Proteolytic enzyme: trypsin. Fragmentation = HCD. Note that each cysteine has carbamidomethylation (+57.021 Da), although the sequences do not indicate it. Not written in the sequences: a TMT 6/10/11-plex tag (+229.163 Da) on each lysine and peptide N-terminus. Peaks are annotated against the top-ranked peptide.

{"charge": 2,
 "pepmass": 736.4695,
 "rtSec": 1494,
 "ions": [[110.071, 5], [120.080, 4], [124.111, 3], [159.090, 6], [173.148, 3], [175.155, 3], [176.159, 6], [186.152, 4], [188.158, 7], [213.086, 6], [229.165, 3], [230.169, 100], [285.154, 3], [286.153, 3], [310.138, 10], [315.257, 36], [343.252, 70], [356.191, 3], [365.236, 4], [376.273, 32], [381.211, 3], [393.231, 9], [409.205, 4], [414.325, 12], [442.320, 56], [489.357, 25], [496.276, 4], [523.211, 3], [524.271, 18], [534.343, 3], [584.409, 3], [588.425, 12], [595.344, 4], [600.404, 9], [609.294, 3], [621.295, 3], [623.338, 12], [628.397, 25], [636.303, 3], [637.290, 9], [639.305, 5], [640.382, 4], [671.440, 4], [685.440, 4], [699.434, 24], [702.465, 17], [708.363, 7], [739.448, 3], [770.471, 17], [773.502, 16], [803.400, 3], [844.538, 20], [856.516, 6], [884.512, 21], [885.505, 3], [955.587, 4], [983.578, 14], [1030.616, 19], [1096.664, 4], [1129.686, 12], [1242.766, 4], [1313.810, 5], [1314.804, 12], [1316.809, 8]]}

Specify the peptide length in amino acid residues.
The peptide is 9 residues long.

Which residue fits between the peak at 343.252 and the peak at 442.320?
With a residue mass of 99.068, valine (V) matches the gap of 99.068.

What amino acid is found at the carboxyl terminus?
Lysine (K)

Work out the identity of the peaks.
y1 +K at 376.273; y2 +L at 489.357; y3 +V at 588.425; y4 +N at 702.465; y5 +A at 773.502; y6 +A at 844.538; y7 +W at 1030.616; y8 +V at 1129.686; b1 +L at 343.252; b2 +V at 442.320; b3 +W at 628.397; b4 +A at 699.434; b5 +A at 770.471; b6 +N at 884.512; b7 +V at 983.578; b8 +L at 1096.664; y4-NH3 at 685.440; a1 at 315.257; a2 at 414.325; a3 at 600.404; a4 at 671.440; a6 at 856.516; a7 at 955.587; int(ANV) at 285.154; int(VW) at 286.153; int(AANV) at 356.191; imm W at 159.090; cleaved tag at 230.169

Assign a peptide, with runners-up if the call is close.
LVWAANVLK [high, 99%]

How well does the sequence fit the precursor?
Calculated m/z 736.4737 implies an error of -5.7 ppm.

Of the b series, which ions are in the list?
b1, b2, b3, b4, b5, b6, b7 and b8.